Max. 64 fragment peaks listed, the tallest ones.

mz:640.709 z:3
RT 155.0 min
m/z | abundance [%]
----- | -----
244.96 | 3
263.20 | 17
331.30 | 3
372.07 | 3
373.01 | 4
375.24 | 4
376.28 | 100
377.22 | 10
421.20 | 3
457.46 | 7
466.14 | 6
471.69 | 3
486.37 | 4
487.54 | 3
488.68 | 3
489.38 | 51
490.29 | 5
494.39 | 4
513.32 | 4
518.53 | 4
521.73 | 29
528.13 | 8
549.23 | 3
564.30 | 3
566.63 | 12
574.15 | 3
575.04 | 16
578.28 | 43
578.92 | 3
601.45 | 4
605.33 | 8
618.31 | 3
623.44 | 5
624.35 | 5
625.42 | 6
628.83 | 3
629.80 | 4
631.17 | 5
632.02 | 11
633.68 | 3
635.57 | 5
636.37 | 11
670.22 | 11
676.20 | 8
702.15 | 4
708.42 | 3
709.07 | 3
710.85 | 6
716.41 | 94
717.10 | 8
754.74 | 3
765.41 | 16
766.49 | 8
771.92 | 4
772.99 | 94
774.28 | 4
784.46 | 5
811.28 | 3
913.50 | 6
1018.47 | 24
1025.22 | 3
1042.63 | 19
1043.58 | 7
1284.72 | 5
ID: (+229.16)-VDLLNQ(+0.98)EIEFLK(+229.16) (confidence 90%) / (+229.16)-VDLLN(+0.98)QEIEFLK(+229.16) (confidence 10%)
The peaks do not settle the modification site.
Calculated monoisotopic mass: 1919.1021 Da
Matched intensity: 64%
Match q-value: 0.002
Source protein: Keratin, type II cytoskeletal 2 epidermal (KRT2, P35908)
Residues: 303-314
Order not shown by the fragments: V1-N5
Ions assigned, assuming the first: 376.28 (y1); 377.22 (y1 isotope); 489.38 (y2); 490.29 (y2 isotope); 521.73 (b7++); 578.28 (b8++); 636.37 (y3); 716.41 (b10++); 765.41 (y4); 772.99 (b11++); 784.46 (b5); 913.50 (b6); 1042.63 (b7); 1043.58 (b7 isotope); 1284.72 (b9)

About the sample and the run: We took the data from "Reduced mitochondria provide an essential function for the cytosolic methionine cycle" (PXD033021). This one is from Paratrimastix pyriformis. The sample: material: cells; tmt channels: differential centrifugation subcellular fractions (LOPIT). Digestion: trypsin. Note that the data were acquired on Orbitrap Fusion with CID fragmentation. Expect fragment mass errors of up to 0.5 m/z.